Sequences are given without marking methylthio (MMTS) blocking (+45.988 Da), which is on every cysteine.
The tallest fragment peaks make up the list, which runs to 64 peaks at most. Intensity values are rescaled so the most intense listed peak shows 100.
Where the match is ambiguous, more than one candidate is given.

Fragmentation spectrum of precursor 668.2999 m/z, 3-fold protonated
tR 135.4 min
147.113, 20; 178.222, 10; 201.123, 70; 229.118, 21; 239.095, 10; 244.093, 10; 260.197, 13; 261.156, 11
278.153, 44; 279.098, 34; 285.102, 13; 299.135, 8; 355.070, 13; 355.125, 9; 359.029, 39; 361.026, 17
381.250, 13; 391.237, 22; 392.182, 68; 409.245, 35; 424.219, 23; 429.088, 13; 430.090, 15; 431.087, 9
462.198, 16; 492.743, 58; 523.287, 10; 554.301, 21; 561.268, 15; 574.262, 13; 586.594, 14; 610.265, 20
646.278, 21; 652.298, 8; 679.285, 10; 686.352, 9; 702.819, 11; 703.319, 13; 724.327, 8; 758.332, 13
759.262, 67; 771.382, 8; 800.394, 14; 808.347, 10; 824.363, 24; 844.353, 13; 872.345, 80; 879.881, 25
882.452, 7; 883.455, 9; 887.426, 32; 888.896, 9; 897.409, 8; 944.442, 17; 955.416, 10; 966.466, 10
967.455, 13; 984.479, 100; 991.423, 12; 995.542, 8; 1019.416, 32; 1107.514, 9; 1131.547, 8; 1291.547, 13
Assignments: 147.11 is y1 +K | 261.16 is y2 +N | 424.22 is y3 +Y | 523.29 is y4 +V | 686.35 is y5 +Y | 800.39 is y6 +N | 887.43 is y7 +S | 984.48 is y8 +P | 492.74 is y8 2+ | 1131.55 is y9 +F | 285.10 is b2 +M[Oxidation]H | 610.27 is b5 +PDI | 759.26 is b6 +C | 872.35 is b7 +L | 1019.42 is b8 +F | 966.47 is y8-H2O | 967.46 is y8-NH3 | 808.35 is b7-CH4SO | 955.42 is b8-CH4SO | 844.35 is a7 | 991.42 is a8 | 201.12 is internal DI-CO | 229.12 is internal DI | 299.14 is internal PSN | 462.20 is internal PSNY | 561.27 is internal PSNYV | 724.33 is internal PSNYVY
Proposed sequence: M[Oxidation]HPDICLFPSNYVYNK (99%)
Formula: C90H131N21O25S3
Matched intensity: 53%
Cleavages seen: 12 of 15
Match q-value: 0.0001
Measured neutral mass: 2001.878 Da
Residues whose order the peaks leave open: M1-H2, P3-I5

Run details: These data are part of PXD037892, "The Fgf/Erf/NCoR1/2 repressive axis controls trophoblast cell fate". The sample material stems from Mus musculus. Recorded for this sample: strain: TSGFP trophoblast stem cell line; material: trophoblast stem cells; genotype: Tbl1x-3xFlag overexpression; treatment: PD0325901; dose: 3 µM; extract: anti-FLAG co-immunoprecipitation of nuclear extract, on-bead digest; method: Orbitrap Fusion Lumos. The protein sample was treated with trypsin for digestion. Frag. method: HCD.